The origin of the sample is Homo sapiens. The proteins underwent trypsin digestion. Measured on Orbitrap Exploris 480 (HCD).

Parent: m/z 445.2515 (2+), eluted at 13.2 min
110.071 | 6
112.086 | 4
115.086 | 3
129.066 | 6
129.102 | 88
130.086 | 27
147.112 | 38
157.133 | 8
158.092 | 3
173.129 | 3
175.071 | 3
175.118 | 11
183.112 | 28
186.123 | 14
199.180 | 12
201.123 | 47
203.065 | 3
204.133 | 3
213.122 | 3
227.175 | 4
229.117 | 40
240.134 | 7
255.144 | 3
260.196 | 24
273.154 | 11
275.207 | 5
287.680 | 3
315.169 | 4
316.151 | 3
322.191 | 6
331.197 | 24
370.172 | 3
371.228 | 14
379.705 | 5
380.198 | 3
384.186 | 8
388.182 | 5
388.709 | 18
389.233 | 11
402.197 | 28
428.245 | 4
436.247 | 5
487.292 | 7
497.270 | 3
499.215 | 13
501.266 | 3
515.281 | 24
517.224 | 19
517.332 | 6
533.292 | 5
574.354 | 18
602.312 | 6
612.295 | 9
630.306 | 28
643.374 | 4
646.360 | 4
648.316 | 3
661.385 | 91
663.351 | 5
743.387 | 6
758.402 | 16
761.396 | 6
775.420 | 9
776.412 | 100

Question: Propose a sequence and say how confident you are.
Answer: LDSGKELK, probability 99%

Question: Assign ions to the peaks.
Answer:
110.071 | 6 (unassigned)
112.086 | 4 (unassigned)
115.086 | 3 (unassigned)
129.066 | 6 (unassigned)
129.102 | 88 (y1-18)
130.086 | 27 (y1-17)
147.112 | 38 (y1)
157.133 | 8 (unassigned)
158.092 | 3 (unassigned)
173.129 | 3 (unassigned)
175.071 | 3 (int(DS-28))
175.118 | 11 (unassigned)
183.112 | 28 (unassigned)
186.123 | 14 (int(GK))
199.180 | 12 (unassigned)
201.123 | 47 (a2)
203.065 | 3 (int(DS))
204.133 | 3 (unassigned)
213.122 | 3 (unassigned)
227.175 | 4 (unassigned)
229.117 | 40 (b2)
240.134 | 7 (unassigned)
255.144 | 3 (int(SGK-18))
260.196 | 24 (y2)
273.154 | 11 (int(SGK))
275.207 | 5 (unassigned)
287.680 | 3 (y5^2)
315.169 | 4 (unassigned)
316.151 | 3 (b3)
322.191 | 6 (y6-18^2)
331.197 | 24 (y6^2)
370.172 | 3 (unassigned)
371.228 | 14 (y3-18)
379.705 | 5 (y7-18^2)
380.198 | 3 (y7-17^2)
384.186 | 8 (unassigned)
388.182 | 5 (int(DSGK))
388.709 | 18 (y7^2)
389.233 | 11 (unassigned)
402.197 | 28 (int(SGKE))
428.245 | 4 (int(GKEL))
436.247 | 5 (precursor-18^2)
487.292 | 7 (unassigned)
497.270 | 3 (unassigned)
499.215 | 13 (unassigned)
501.266 | 3 (b5)
515.281 | 24 (unassigned)
517.224 | 19 (unassigned)
517.332 | 6 (y4)
533.292 | 5 (unassigned)
574.354 | 18 (y5)
602.312 | 6 (a6)
612.295 | 9 (b6-18)
630.306 | 28 (b6)
643.374 | 4 (y6-18)
646.360 | 4 (unassigned)
648.316 | 3 (unassigned)
661.385 | 91 (y6)
663.351 | 5 (unassigned)
743.387 | 6 (b7)
758.402 | 16 (y7-18)
761.396 | 6 (unassigned)
775.420 | 9 (unassigned)
776.412 | 100 (y7)

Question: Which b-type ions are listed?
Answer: b2, b3, b5, b6 and b7.

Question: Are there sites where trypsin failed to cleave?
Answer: 1, namely after K5.

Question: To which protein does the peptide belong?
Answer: Heat shock protein HSP 90-beta (HSP90AB1, P08238), residues 65 to 72 (not unique: other genes encoding it, 2).